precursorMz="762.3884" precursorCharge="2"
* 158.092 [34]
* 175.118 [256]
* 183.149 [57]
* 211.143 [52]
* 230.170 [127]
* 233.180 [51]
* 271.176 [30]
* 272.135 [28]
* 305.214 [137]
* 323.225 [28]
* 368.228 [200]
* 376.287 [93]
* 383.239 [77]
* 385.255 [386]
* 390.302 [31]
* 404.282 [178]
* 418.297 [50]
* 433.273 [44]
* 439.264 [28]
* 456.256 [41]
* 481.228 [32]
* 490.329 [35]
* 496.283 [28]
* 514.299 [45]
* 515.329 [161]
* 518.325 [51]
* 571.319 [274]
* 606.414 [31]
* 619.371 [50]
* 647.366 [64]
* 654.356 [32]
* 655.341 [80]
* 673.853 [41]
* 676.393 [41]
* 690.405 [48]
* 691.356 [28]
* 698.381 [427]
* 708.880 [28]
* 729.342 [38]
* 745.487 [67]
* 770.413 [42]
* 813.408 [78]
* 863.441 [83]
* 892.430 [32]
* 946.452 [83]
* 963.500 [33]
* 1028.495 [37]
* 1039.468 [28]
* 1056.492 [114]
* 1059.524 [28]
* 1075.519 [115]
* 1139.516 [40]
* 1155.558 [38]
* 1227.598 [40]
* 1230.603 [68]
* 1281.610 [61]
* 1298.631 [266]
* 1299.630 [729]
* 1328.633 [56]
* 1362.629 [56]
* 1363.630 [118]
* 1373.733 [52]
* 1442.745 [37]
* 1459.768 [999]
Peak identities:
ion	m/z
y1-NH3	158.092
y1	175.118
y2-NH3	271.176
tag ion	305.214
y3-NH3	368.228
a1	376.287
y3	385.255
b1	404.282
a2	490.329
y4-H2O	496.283
y4	514.299
b2	518.325
a3	619.371
b3	647.366
y6-CH4SO	698.381
y7-CH4SO	813.408
b5	863.441
y9-CH4SO	1056.492
b7-CH4SO	1075.519
b7	1139.516
Ranking:
- (tmtpro)-VNEDTM(ox)EPLR, 99%
Elemental formula: C57[13C]7H107N15[15N]2O23S; Theoretical neutral mass: 1522.7622 Da; Precursor error: +0.0 ppm; Intensity explained: 36%; Protein match: Long-chain fatty acid transport protein 1 (Slc27a1, Q60714); Position in protein: 424-433; Taxon: Mus musculus

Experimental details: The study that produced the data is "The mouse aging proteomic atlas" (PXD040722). Source species: Mus musculus. Conditions of this sample: strain: C57BL/6J; genotype: wild type; mixed in run: ages 6, 15, 24 and 30 months. Proteins were subjected to digestion with trypsin. Recorded on Orbitrap Fusion Lumos.